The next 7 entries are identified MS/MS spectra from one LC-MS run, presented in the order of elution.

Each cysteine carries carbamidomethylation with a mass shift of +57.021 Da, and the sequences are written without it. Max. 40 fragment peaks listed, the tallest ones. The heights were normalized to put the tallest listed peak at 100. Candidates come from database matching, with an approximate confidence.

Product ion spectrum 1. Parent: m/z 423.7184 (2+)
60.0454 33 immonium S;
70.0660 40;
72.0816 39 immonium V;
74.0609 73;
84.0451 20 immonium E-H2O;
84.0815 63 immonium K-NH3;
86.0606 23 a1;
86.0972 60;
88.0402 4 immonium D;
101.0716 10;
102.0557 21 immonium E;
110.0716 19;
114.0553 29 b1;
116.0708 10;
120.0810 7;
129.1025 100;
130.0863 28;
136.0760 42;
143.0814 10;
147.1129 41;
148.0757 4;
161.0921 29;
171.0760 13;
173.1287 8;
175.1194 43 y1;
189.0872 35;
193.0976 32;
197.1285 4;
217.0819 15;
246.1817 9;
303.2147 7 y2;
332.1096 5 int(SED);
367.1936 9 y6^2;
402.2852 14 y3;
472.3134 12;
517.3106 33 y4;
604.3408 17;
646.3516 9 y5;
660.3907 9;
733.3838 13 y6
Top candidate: (+42.01)-ASEDVKR, 0.99

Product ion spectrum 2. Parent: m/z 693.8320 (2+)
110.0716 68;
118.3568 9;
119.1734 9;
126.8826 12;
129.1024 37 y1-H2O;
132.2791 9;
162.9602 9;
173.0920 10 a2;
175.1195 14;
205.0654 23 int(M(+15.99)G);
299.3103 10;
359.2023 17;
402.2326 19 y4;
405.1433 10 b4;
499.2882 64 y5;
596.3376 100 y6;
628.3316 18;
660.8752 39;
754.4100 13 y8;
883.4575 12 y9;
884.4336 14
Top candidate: AEM(+15.99)GVEGTPPPASK, 0.90

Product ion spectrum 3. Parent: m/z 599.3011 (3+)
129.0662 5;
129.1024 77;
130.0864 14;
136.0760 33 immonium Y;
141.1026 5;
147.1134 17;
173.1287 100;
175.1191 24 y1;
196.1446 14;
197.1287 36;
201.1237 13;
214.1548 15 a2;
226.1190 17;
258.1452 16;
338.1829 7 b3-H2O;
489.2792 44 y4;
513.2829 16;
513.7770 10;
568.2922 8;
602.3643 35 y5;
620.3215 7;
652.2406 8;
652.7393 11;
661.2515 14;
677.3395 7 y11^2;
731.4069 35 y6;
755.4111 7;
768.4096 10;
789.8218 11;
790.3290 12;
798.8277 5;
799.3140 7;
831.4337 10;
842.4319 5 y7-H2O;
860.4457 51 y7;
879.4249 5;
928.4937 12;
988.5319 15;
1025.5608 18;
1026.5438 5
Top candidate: QLNSDSYKEELTVNR, 0.99

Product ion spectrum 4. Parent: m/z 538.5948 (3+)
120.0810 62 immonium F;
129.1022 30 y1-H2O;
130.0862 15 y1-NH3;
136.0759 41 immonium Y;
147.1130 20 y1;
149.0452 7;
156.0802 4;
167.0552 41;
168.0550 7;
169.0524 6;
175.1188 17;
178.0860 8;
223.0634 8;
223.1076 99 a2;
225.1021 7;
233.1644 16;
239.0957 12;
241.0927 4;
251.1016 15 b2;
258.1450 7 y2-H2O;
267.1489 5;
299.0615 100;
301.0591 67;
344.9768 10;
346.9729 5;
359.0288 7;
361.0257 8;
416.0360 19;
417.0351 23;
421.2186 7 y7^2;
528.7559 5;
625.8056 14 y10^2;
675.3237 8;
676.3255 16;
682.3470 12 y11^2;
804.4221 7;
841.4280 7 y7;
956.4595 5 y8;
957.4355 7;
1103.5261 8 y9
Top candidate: SYLFFDGRHNTEK, 0.99

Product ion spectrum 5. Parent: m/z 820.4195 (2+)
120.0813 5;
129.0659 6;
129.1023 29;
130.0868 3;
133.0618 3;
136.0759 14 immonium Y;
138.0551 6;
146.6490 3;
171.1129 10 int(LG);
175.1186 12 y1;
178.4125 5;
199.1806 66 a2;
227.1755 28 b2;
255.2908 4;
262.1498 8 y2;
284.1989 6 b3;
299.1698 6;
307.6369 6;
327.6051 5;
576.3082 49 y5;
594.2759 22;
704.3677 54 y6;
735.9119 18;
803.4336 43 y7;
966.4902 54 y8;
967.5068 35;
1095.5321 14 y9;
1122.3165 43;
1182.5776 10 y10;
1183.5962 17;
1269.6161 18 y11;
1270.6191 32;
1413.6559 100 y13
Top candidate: ILGSSSEYVQSNISR, 0.99

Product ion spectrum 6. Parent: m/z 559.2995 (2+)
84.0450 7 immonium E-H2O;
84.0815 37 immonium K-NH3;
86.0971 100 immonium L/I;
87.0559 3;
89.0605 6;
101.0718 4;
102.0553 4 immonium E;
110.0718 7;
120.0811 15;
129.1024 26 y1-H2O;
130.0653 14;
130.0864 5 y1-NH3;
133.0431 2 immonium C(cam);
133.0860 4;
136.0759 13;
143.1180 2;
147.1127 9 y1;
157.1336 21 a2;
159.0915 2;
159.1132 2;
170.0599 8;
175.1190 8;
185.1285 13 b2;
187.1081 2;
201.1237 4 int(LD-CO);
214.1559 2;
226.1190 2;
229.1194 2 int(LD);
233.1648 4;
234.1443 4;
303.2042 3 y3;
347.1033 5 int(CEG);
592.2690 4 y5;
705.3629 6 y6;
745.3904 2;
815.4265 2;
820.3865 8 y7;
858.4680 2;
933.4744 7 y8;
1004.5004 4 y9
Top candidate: IALDLCEGVK, 0.99

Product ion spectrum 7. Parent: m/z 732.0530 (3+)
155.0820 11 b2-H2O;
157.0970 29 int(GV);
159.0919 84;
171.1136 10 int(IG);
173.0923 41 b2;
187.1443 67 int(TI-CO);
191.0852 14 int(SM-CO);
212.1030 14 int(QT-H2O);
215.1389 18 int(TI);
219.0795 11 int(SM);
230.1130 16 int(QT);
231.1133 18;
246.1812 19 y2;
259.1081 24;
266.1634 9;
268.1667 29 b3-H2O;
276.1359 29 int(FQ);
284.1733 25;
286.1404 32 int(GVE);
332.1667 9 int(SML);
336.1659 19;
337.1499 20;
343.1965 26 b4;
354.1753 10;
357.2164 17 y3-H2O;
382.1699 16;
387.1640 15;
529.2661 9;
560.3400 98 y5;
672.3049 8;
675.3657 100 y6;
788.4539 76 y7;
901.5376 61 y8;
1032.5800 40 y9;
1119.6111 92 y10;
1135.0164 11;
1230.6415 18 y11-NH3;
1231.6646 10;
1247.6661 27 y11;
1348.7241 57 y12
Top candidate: ATIGVEFQTQSMLIDGKEVK, 0.99

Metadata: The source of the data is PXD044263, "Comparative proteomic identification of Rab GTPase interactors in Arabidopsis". The analysed material came from Arabidopsis thaliana. Cleaved with trypsin. The spectra were recorded on Q Exactive.